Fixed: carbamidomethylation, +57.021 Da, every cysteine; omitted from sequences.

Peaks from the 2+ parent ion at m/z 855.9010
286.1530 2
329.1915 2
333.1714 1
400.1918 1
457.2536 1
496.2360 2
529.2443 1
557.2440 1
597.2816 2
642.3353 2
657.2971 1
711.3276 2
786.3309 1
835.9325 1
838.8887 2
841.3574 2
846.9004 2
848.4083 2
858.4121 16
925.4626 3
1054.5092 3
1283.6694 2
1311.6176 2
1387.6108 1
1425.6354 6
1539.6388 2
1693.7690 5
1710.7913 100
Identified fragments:
b2 286.1530
y3 333.1714
b3 400.1918
y4 496.2360
b4 529.2443
y5 597.2816
b5 657.2971
y6 711.3276
b6 786.3309
precursor-H2O^2 846.9004
y7 925.4626
y8 1054.5092
y10 1311.6176
y11 1425.6354
precursor 1710.7913
Matches:
1. VWNEQEK(+86.04)NTYADK, probability 90%
Molecular formula: C75H111N19O27 | Calculated monoisotopic mass: 1709.7897 Da | Error: -1.3 ppm | Residues whose order the peaks leave open: V1-W2, A11-K13

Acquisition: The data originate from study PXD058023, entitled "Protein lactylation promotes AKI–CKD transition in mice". The sample analysed here came from Mus musculus. Experimental condition: material: kidney. Protease used: trypsin. Instrument: timsTOF Pro. Note that fragments of known charge are reported as if singly charged.